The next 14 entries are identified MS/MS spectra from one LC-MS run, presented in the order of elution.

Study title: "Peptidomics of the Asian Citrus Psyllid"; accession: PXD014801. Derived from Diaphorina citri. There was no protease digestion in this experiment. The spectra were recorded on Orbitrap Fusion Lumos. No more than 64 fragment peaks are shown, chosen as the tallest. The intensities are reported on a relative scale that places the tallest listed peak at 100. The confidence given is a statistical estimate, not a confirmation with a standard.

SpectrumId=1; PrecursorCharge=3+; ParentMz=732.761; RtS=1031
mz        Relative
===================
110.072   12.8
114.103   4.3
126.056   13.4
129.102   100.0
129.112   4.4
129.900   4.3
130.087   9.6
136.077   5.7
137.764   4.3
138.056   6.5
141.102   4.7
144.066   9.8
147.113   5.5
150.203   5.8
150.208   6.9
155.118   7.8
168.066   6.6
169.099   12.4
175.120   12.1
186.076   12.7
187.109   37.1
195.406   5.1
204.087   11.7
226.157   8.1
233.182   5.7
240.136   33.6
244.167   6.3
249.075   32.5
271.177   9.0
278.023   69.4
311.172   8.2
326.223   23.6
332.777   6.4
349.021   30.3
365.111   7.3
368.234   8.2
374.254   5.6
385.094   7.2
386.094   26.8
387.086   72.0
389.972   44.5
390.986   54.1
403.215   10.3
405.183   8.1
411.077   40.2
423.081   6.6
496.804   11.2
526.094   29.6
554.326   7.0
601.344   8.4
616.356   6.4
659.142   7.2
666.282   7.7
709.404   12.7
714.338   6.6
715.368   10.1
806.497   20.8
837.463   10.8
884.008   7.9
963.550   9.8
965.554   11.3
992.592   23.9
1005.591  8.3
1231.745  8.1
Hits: {"KAAPAQAAQKPAAPAAAKKPAAPA": "90%"}
Assignments:
m/z 169.10: y2-H2O
m/z 187.11: y2
m/z 240.14: y3-H2O
m/z 271.18: b3
m/z 311.17: b7-NH3++
m/z 368.23: b4
m/z 496.80: y11++
m/z 554.33: y6
m/z 616.36: y14++
m/z 709.40: b8
m/z 837.46: b9
m/z 963.55: y21++
m/z 965.55: b10
m/z 992.59: y11
m/z 1005.59: b22++

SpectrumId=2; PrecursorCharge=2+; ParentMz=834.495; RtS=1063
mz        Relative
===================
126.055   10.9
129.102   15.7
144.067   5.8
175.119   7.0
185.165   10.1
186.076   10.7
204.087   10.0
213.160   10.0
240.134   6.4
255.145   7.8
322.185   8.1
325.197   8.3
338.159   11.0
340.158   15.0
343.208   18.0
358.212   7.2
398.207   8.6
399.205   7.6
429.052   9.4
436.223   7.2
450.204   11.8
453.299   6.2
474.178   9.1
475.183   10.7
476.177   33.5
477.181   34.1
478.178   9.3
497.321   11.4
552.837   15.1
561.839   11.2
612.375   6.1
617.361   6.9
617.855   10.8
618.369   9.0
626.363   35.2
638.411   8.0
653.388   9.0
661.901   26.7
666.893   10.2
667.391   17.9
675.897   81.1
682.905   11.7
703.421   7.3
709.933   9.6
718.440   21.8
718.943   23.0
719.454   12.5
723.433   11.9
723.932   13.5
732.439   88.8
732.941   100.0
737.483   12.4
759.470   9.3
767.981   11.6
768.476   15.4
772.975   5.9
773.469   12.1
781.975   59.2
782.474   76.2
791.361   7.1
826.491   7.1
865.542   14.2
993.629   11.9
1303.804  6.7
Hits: {"APRKGKVQKEEVLVS": "99%"}
Assignments:
m/z 185.17: int(VL-CO)
m/z 213.16: int(VL)
m/z 325.20: b3
m/z 453.30: b4
m/z 497.32: b9++
m/z 552.84: b10-H2O++
m/z 561.84: b10++
m/z 617.36: b11-H2O++
m/z 617.86: b11-NH3++
m/z 626.36: b11++
m/z 638.41: b6
m/z 666.89: b12-H2O++
m/z 667.39: b12-NH3++
m/z 675.90: b12++
m/z 723.43: b13-H2O++
m/z 723.93: b13-NH3++
m/z 732.44: b13++
m/z 732.94: b13++ M+1
m/z 737.48: b7
m/z 772.98: b14-H2O++
m/z 773.47: b14-NH3++
m/z 781.98: b14++
m/z 782.47: b14++ M+1
m/z 865.54: b8
m/z 993.63: b9

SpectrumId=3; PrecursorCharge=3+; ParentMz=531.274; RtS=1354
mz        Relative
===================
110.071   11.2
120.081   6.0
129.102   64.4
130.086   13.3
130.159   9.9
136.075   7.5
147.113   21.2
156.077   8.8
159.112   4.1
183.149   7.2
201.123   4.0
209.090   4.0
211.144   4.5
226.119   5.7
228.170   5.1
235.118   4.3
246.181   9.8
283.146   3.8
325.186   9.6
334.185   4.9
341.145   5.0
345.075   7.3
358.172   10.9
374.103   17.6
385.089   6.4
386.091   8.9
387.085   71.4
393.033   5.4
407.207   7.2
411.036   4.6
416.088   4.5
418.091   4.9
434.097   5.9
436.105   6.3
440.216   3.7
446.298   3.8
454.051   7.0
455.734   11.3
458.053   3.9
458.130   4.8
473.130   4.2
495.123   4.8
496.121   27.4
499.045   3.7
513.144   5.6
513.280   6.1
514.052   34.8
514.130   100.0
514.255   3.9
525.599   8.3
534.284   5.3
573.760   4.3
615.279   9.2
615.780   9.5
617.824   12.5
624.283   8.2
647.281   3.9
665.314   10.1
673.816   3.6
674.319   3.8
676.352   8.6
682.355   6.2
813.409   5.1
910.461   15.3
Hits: {"KNDPLNPHDDTVVK": "99%"}
Assignments:
m/z 110.07: imm H
m/z 129.10: y1-H2O
m/z 130.09: y1-NH3
m/z 147.11: y1
m/z 226.12: b2-NH3
m/z 228.17: y2-H2O
m/z 246.18: y2
m/z 325.19: int(PLN)
m/z 341.15: b3-NH3
m/z 358.17: b3
m/z 407.21: y7++
m/z 440.22: int(NDPL)
m/z 446.30: y4
m/z 455.73: y8++
m/z 525.60: precursor-NH3+++
m/z 573.76: b10++
m/z 615.28: b11-H2O++
m/z 615.78: b11-H2O++ M+1
m/z 617.82: y11++
m/z 624.28: b11++
m/z 673.82: b12++
m/z 674.32: b12++ M+1
m/z 676.35: y6
m/z 682.36: b6
m/z 813.41: y7
m/z 910.46: y8

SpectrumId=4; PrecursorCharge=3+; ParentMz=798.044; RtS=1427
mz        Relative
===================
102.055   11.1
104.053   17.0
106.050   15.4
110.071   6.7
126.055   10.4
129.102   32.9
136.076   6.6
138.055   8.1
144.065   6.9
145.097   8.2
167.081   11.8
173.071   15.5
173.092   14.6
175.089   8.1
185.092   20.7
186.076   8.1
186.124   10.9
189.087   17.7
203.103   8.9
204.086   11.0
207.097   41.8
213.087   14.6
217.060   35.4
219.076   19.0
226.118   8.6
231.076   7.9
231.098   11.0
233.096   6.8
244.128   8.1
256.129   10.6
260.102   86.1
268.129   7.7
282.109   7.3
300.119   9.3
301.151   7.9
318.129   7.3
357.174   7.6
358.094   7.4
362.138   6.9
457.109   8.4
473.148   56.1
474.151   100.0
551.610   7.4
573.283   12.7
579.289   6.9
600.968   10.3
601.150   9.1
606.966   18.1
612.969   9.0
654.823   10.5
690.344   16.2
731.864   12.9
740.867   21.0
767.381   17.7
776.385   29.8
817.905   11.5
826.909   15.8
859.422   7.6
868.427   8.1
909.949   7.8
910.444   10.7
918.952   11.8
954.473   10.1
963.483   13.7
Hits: {"GKDKGKYTEETAATATTTAMETS": "90%"}
Assignments:
m/z 102.06: imm E
m/z 104.05: imm M
m/z 106.05: y1
m/z 136.08: imm Y
m/z 186.12: b2
m/z 189.09: y2-H2O
m/z 207.10: y2
m/z 226.12: int(TAA-H2O)
m/z 244.13: int(TAA)
m/z 301.15: b3
m/z 318.13: y3-H2O
m/z 362.14: int(MET)
m/z 654.82: b12++
m/z 690.34: b13++
m/z 731.86: b14-H2O++
m/z 740.87: b14++
m/z 767.38: b15-H2O++
m/z 776.39: b15++
m/z 817.91: b16-H2O++
m/z 826.91: b16++
m/z 868.43: b17-H2O++
m/z 918.95: b18-H2O++
m/z 954.47: b19-H2O++
m/z 963.48: b19++

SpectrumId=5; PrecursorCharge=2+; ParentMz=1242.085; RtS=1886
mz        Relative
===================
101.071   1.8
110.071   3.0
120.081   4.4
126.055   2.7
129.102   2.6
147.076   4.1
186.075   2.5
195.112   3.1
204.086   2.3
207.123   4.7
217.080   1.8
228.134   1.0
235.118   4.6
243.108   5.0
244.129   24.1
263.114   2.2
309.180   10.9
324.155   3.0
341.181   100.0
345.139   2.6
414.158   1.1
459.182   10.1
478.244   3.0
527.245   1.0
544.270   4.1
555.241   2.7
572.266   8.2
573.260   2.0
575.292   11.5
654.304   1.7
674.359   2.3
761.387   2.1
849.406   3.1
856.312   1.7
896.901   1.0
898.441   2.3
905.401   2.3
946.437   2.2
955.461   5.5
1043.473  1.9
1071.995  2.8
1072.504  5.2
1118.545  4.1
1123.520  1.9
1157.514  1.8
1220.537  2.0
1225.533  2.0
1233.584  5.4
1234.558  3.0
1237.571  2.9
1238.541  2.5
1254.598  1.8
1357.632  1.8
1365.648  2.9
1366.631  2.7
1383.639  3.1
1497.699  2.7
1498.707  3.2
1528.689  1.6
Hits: {"SEQNIVDSINHQYGHSVPHPPQ": "99%"}
Assignments:
m/z 101.07: imm Q
m/z 110.07: imm H
m/z 147.08: y1
m/z 195.11: int(PP)
m/z 207.12: int(PH-CO)
m/z 217.08: b2
m/z 228.13: int(NI)
m/z 235.12: int(PH)
m/z 243.11: int(QN)
m/z 244.13: y2
m/z 324.16: y3-NH3
m/z 341.18: y3
m/z 345.14: b3
m/z 459.18: b4
m/z 478.24: y4
m/z 544.27: a5
m/z 555.24: b5-NH3
m/z 572.27: b5
m/z 575.29: y5
m/z 654.30: b6-NH3
m/z 674.36: y6
m/z 761.39: y7
m/z 849.41: y15++
m/z 896.90: b16-NH3++
m/z 898.44: y8
m/z 905.40: b16++
m/z 946.44: b17-NH3++
m/z 955.46: y9
m/z 1072.00: b19++
m/z 1072.50: b19++ M+1
m/z 1118.55: y10
m/z 1220.54: b11-NH3
m/z 1233.58: precursor-NH3++
m/z 1237.57: b11
m/z 1365.65: b12
m/z 1366.63: y12-NH3
m/z 1383.64: y12
m/z 1497.70: y13
m/z 1498.71: y13 M+1
m/z 1528.69: b13

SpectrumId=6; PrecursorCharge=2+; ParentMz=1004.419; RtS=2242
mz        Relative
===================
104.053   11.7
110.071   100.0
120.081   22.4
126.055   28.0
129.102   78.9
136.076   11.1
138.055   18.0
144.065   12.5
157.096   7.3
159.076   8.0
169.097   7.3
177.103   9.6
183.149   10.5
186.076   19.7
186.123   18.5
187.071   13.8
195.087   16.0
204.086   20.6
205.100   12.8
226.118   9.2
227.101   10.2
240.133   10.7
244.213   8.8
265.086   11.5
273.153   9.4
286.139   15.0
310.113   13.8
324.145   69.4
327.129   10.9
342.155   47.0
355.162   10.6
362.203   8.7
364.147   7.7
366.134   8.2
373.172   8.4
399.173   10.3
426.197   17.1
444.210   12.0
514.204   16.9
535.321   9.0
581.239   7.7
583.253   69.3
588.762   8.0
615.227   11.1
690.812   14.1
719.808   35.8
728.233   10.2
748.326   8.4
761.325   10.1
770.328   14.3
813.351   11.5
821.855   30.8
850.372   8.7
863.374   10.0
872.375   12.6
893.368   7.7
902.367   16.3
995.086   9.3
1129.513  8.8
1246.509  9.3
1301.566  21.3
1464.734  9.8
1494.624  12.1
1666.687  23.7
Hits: {"GFHGDTFSRGFGNFDTMD": "90%"}
Assignments:
m/z 104.05: imm M
m/z 110.07: imm H
m/z 120.08: imm F
m/z 177.10: a2
m/z 195.09: int(HG)
m/z 205.10: b2
m/z 265.09: y2
m/z 310.11: int(HGD)
m/z 324.15: b3-H2O
m/z 342.16: b3
m/z 366.13: y3
m/z 399.17: b4
m/z 514.20: b5
m/z 690.81: b13++
m/z 813.35: b15-NH3++
m/z 821.86: b15++
m/z 863.37: b16-H2O++
m/z 872.38: b16++
m/z 893.37: y16-H2O++
m/z 902.37: y16++
m/z 1246.51: y11
m/z 1494.62: y13
m/z 1666.69: y15

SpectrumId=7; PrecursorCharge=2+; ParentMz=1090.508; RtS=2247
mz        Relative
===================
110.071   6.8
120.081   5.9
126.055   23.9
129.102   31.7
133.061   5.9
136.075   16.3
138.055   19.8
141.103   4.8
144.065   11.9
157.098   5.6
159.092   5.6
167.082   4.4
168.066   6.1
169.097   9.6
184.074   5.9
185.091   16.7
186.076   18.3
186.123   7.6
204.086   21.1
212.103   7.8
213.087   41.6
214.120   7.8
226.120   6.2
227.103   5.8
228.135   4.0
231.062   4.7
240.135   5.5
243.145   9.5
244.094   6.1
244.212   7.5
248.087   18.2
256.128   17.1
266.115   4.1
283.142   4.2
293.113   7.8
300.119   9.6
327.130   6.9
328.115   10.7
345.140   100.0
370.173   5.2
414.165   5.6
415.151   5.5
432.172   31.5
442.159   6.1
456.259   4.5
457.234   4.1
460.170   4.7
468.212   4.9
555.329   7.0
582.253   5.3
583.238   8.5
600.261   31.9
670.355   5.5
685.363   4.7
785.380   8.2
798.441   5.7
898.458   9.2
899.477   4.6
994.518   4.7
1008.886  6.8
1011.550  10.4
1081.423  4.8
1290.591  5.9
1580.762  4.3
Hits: {"NVNKVDDLIYEYNPASPDN": "99%"}
Assignments:
m/z 133.06: y1
m/z 136.08: imm Y
m/z 141.10: int(PA-CO)
m/z 157.10: int(SP-CO)
m/z 167.08: int(SP-H2O)
m/z 169.10: int(PA)
m/z 185.09: int(SP)
m/z 186.12: a2
m/z 212.10: int(NP)
m/z 213.09: int(PD)
m/z 214.12: b2
m/z 231.06: y2-NH3
m/z 243.15: int(NK)
m/z 248.09: y2
m/z 256.13: int(PAS)
m/z 283.14: int(NPA)
m/z 293.11: int(YE)
m/z 300.12: int(SPD)
m/z 327.13: y3-H2O
m/z 328.12: y3-NH3
m/z 345.14: y3
m/z 370.17: int(NPAS)
m/z 414.17: y4-H2O
m/z 415.15: y4-NH3
m/z 432.17: y4
m/z 456.26: b4
m/z 468.21: int(PASPD)
m/z 555.33: b5
m/z 582.25: y6-H2O
m/z 583.24: y6-NH3
m/z 600.26: y6
m/z 670.36: b6
m/z 785.38: b7
m/z 898.46: b8
m/z 994.52: b9-NH3
m/z 1011.55: b9
m/z 1580.76: b13

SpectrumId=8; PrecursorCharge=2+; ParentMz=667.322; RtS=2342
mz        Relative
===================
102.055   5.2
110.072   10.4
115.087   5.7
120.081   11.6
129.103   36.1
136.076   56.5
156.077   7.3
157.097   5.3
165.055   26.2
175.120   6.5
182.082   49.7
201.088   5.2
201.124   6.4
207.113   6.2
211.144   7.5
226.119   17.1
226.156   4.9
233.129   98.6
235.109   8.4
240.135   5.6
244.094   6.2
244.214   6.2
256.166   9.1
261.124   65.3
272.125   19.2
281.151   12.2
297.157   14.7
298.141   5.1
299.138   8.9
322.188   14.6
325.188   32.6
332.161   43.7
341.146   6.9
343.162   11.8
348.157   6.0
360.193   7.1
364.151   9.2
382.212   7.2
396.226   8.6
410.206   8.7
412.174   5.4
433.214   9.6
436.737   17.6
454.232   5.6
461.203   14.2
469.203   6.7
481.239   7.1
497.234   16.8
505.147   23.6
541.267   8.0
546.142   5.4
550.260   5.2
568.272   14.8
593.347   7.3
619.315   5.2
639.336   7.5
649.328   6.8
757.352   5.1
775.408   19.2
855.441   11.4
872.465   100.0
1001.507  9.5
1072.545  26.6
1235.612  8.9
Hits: {"AAISEFSSPYVY": "90%"}
Assignments:
m/z 102.06: imm E
m/z 115.09: a2
m/z 120.08: imm F
m/z 136.08: imm Y
m/z 182.08: y1
m/z 256.17: b3
m/z 281.15: y2
m/z 325.19: b4-H2O
m/z 454.23: b5-H2O
m/z 541.27: y4
m/z 619.32: b6

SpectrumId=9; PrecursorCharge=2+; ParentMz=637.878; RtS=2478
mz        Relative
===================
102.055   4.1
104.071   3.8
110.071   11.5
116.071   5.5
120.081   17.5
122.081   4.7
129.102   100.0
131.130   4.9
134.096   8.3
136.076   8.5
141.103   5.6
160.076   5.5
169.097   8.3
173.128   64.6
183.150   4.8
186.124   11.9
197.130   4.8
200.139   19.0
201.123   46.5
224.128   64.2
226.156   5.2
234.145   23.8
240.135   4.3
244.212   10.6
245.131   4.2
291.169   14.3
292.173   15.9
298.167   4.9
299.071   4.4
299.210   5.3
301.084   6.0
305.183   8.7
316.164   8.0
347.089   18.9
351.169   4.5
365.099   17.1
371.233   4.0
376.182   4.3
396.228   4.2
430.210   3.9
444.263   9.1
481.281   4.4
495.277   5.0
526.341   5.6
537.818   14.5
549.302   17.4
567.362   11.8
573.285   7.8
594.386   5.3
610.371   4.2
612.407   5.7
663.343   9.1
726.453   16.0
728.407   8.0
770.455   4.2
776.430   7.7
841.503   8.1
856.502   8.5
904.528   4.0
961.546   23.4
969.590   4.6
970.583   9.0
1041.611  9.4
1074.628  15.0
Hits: {"SLLGKLNPFAKS": "99%"}
Assignments:
m/z 120.08: imm F
m/z 173.13: a2
m/z 201.12: b2
m/z 234.15: y2
m/z 299.21: int(LGK)
m/z 305.18: y3
m/z 316.16: int(PFA)
m/z 371.23: b4
m/z 430.21: int(NPFA)
m/z 444.26: int(PFAK)
m/z 481.28: y9++
m/z 537.82: y10++
m/z 549.30: y5
m/z 612.41: b6
m/z 663.34: y6
m/z 726.45: b7
m/z 776.43: y7
m/z 904.53: y8
m/z 961.55: y9
m/z 970.58: b9
m/z 1041.61: b10
m/z 1074.63: y10

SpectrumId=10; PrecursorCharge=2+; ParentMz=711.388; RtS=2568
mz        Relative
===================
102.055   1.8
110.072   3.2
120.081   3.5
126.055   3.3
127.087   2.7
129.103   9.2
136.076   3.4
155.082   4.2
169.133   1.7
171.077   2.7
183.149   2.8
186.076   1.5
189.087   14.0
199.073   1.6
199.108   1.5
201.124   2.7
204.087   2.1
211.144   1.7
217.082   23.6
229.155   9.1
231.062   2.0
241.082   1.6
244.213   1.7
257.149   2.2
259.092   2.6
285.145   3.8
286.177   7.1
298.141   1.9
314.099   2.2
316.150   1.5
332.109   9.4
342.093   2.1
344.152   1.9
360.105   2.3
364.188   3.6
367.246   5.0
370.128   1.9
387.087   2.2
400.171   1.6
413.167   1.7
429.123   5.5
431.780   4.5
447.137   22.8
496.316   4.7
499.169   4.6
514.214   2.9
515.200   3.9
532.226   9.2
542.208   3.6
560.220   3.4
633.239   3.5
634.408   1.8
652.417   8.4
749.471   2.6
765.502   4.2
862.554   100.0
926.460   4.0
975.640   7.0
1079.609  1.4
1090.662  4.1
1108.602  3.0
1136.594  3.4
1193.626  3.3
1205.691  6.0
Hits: {"SEDDLPIRPIGPI": "99%"}
Assignments:
m/z 102.06: imm E
m/z 127.09: int(GP-CO)
m/z 155.08: int(GP)
m/z 189.09: a2
m/z 199.07: b2-H2O
m/z 211.14: y2-H2O
m/z 217.08: b2
m/z 229.16: y2
m/z 231.06: int(DD)
m/z 286.18: y3
m/z 314.10: b3-H2O
m/z 332.11: b3
m/z 342.09: int(EDD-H2O)
m/z 360.11: int(EDD)
m/z 367.25: int(PIR)
m/z 429.12: b4-H2O
m/z 431.78: y8++
m/z 447.14: b4
m/z 496.32: y5
m/z 532.23: a5
m/z 542.21: b5-H2O
m/z 560.22: b5
m/z 634.41: int(PIRPIG)
m/z 652.42: y6
m/z 765.50: y7
m/z 862.55: y8
m/z 926.46: b8
m/z 975.64: y9
m/z 1090.66: y10
m/z 1108.60: a10
m/z 1136.59: b10
m/z 1193.63: b11
m/z 1205.69: y11

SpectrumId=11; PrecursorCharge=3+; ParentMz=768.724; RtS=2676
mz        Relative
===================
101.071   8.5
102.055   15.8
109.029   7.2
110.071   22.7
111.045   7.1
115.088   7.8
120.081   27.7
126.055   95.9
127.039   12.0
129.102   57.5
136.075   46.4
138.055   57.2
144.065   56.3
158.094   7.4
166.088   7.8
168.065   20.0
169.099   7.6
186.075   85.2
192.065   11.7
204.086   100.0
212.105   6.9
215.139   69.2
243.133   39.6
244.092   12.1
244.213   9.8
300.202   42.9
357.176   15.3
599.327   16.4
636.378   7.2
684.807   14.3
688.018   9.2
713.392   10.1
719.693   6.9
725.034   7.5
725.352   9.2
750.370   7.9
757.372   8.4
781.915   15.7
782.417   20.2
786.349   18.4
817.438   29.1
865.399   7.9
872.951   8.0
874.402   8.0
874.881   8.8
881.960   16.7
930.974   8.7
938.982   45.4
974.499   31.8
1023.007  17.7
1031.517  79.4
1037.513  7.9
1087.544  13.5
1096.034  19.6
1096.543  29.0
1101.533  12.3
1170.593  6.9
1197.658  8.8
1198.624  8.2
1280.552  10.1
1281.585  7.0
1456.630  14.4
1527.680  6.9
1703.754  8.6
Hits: {"LENANEAHLDMFRRSGLALF": "99%"}
Assignments:
m/z 102.06: imm E
m/z 110.07: imm H
m/z 120.08: imm F
m/z 166.09: y1
m/z 215.14: a2
m/z 243.13: b2
m/z 357.18: b3
m/z 599.33: y10++
m/z 684.81: b12-NH3++
m/z 688.02: y18+++
m/z 713.39: y12++
m/z 781.92: y13++
m/z 782.42: y13++ M+1
m/z 817.44: y14++
m/z 872.95: y15-H2O++
m/z 881.96: y15++
m/z 938.98: y16++
m/z 974.50: y17++
m/z 1023.01: y18-NH3++
m/z 1031.52: y18++
m/z 1087.54: y19-NH3++
m/z 1096.03: y19++
m/z 1096.54: y19++ M+1
m/z 1197.66: y10

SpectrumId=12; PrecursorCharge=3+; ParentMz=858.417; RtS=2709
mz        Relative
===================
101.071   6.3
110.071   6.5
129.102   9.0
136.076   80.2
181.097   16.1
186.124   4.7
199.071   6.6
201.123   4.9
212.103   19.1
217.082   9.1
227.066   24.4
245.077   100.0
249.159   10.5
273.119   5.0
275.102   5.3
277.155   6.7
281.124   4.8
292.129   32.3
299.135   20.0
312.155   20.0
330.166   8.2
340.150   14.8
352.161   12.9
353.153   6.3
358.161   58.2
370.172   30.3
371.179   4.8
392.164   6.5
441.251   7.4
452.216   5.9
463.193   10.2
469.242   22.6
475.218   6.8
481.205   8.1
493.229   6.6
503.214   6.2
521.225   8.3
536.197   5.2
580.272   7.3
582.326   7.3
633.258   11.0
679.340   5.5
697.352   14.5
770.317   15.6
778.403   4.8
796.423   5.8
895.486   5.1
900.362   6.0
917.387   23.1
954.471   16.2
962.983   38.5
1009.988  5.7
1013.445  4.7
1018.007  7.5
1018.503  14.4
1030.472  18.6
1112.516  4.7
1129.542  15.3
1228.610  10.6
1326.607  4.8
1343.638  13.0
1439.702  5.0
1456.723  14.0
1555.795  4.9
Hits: {"EDIYQPNSAVLDVVIFHRDDNN": "99%"}
Assignments:
m/z 101.07: imm Q
m/z 110.07: imm H
m/z 136.08: imm Y
m/z 212.10: int(PN)
m/z 217.08: a2
m/z 227.07: b2-H2O
m/z 245.08: b2
m/z 249.16: int(IY-CO)
m/z 273.12: int(NSA)
m/z 277.16: int(IY)
m/z 281.12: int(PNS-H2O)
m/z 292.13: int(YQ)
m/z 299.14: int(PNS)
m/z 330.17: a3
m/z 340.15: b3-H2O
m/z 358.16: b3
m/z 370.17: int(PNSA)
m/z 469.24: int(PNSAV)
m/z 493.23: a4
m/z 503.21: b4-H2O
m/z 521.23: b4
m/z 582.33: int(PNSAVL)
m/z 633.26: y5
m/z 770.32: y6
m/z 778.40: y13++
m/z 900.36: y7-NH3
m/z 917.39: y7
m/z 954.47: y17-NH3++
m/z 962.98: y17++
m/z 1013.45: y8-NH3
m/z 1018.01: y18-H2O++
m/z 1018.50: y18-NH3++
m/z 1030.47: y8
m/z 1112.52: y9-NH3
m/z 1129.54: y9
m/z 1228.61: y10
m/z 1326.61: y11-NH3
m/z 1343.64: y11
m/z 1439.70: y12-NH3
m/z 1456.72: y12
m/z 1555.80: y13

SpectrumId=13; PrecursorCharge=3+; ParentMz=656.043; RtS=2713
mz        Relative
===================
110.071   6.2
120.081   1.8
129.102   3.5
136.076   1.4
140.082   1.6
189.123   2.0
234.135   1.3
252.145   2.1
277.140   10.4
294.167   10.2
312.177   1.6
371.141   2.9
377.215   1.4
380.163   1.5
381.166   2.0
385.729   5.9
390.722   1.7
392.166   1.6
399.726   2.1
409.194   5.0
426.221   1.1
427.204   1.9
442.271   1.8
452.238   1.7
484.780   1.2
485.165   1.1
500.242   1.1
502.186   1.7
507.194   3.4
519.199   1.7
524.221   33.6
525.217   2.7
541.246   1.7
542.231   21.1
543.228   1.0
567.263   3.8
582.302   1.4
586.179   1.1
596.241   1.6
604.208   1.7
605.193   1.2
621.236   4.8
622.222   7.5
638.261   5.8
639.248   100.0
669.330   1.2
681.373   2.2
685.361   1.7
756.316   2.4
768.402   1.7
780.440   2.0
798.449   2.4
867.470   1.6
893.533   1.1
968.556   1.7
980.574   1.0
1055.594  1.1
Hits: {"NKKENAIISPFSLHVVLG": "90%"}
Assignments:
m/z 110.07: imm H
m/z 120.08: imm F
m/z 189.12: y2
m/z 390.72: b7-H2O++
m/z 399.73: b7++
m/z 484.78: y9++
m/z 685.36: b6
m/z 780.44: b7-H2O
m/z 798.45: b7
m/z 968.56: y9
m/z 1055.59: y10

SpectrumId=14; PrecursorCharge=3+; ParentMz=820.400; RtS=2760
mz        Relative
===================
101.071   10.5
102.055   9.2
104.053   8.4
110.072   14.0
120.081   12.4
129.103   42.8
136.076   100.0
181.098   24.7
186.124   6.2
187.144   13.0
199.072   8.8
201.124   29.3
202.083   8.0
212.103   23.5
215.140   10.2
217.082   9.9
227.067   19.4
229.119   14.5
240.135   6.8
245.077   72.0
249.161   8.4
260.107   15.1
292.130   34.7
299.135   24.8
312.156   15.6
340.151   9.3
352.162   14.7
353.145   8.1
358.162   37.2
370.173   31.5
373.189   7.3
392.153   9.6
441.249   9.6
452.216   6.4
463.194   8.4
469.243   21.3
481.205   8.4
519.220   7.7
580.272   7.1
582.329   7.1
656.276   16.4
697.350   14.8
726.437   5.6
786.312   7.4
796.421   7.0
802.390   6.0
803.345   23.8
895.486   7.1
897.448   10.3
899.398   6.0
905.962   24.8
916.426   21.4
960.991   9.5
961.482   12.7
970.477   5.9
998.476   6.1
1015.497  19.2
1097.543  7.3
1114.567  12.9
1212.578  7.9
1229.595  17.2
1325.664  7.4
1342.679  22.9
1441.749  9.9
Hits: {"EDIYQPNSAVLDVVIFHRDDN": "99%"}
Assignments:
m/z 101.07: imm Q
m/z 102.06: a1
m/z 110.07: imm H
m/z 120.08: imm F
m/z 136.08: imm Y
m/z 201.12: int(DI-CO)
m/z 202.08: int(NS)
m/z 212.10: int(PN)
m/z 217.08: a2
m/z 227.07: b2-H2O
m/z 229.12: int(DI)
m/z 245.08: b2
m/z 292.13: int(YQ)
m/z 299.14: int(PNS)
m/z 340.15: b3-H2O
m/z 358.16: b3
m/z 370.17: int(PNSA)
m/z 469.24: int(PNSAV)
m/z 519.22: y4
m/z 582.33: int(PNSAVL)
m/z 656.28: y5
m/z 786.31: y6-NH3
m/z 803.35: y6
m/z 897.45: y16-NH3++
m/z 899.40: y7-NH3
m/z 905.96: y16++
m/z 916.43: y7
m/z 960.99: y17-H2O++
m/z 961.48: y17-NH3++
m/z 998.48: y8-NH3
m/z 1015.50: y8
m/z 1097.54: y9-NH3
m/z 1114.57: y9
m/z 1229.60: y10
m/z 1342.68: y11
m/z 1441.75: y12